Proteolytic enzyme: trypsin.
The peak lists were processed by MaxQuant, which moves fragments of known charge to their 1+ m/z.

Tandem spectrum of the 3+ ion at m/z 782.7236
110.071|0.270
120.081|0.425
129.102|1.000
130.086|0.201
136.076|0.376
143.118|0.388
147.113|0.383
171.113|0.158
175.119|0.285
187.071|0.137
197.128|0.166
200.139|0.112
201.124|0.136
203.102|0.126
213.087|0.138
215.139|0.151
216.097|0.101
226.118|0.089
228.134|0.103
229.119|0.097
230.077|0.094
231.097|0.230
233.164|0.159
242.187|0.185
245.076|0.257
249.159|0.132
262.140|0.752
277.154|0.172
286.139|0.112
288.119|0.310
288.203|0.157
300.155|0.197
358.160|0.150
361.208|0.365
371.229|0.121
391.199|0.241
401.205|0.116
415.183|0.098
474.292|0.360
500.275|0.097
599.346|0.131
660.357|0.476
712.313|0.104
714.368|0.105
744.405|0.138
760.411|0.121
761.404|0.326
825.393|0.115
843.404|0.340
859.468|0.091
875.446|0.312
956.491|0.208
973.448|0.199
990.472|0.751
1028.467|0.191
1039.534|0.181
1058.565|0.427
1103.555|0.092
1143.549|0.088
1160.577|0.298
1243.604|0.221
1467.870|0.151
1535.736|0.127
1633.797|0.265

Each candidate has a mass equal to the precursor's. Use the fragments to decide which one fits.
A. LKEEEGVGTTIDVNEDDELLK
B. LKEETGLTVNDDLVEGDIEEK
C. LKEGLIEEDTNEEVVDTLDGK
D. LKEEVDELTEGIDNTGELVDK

D

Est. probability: 99%
Explained peaks: 147.11 -> y1; 262.14 -> y2; 361.21 -> y3; 474.29 -> y4; 660.36 -> y6; 761.40 -> y7; 875.45 -> y8; 990.47 -> y9; 1103.56 -> y10; 1160.58 -> y11; 242.19 -> b2; 371.23 -> b3; 500.28 -> b4; 599.35 -> b5; 714.37 -> b6; 843.40 -> b7; 956.49 -> b8; 1243.60 -> b11; 129.10 -> y1-18; 130.09 -> y1-17; 973.45 -> y9-17; 1143.55 -> y11-17; 825.39 -> b7-18; 1039.53 -> b9-18; 143.12 -> GI-28 internal; 171.11 -> GI internal; 187.07 -> EG internal; 197.13 -> LT-18 internal; 201.12 -> EV-28 internal; 203.10 -> TE-28 internal; 213.09 -> TE-18 internal; 215.14 -> LT internal; 216.10 -> NT internal; 229.12 -> EV internal; 230.08 -> DN internal; 231.10 -> TE internal; 245.08 -> DE internal; 286.14 -> GID internal; 288.12 -> TEG internal; 300.16 -> EGI internal; 358.16 -> EEV internal; 401.21 -> LTEG internal; 415.18 -> EGID internal